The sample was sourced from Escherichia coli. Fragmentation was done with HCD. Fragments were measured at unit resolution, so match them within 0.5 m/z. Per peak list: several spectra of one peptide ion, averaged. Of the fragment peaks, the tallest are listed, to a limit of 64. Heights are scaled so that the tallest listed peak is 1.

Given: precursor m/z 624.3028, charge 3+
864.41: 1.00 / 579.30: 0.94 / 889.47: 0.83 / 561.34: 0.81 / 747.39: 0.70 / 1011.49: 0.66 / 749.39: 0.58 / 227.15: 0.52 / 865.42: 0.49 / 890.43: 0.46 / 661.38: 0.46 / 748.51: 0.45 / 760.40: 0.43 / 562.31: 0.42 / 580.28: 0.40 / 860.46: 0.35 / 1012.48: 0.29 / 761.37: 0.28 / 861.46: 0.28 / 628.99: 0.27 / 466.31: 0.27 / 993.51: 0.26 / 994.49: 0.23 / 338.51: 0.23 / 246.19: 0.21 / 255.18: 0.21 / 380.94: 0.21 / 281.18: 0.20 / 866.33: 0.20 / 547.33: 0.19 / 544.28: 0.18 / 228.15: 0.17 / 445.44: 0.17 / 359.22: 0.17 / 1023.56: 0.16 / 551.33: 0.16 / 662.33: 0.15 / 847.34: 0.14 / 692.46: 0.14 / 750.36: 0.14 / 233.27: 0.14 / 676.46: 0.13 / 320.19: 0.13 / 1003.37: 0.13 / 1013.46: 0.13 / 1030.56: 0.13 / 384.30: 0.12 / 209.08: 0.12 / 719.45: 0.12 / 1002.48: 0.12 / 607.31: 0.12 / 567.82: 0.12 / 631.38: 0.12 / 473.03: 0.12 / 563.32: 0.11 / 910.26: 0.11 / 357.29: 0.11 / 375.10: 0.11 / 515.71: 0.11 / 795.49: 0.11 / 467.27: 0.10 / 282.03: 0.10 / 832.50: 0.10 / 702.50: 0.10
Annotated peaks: {"y5": 561.34, "y6": 692.46, "y7": 749.39, "y8": 864.41, "y9": 1011.49, "b2": 209.08, "b4": 466.31, "b5": 579.30, "b6": 676.46, "b7": 747.39, "b8": 860.46, "y5-NH3": 544.28, "y8-NH3": 847.34, "b3-H2O": 320.19, "a5": 551.33, "a7": 719.45, "y5++ or b5-H2O++": 281.18, "b4 M+1": 467.27, "b5 M+1": 580.28, "y7 M+1": 750.36, "y8 M+1": 865.42, "y9 M+1": 1012.48}
Best hit: HAEQLPALFN[Deamidated]GMPMGTR [firm]
Mods: deamidation on N10 | Molecular formula: C81H127N23O24S2 | Explained intensity: 47% | Source protein: Acetylglutamate kinase (argB, P0A6C8) | Protein's organism: Escherichia coli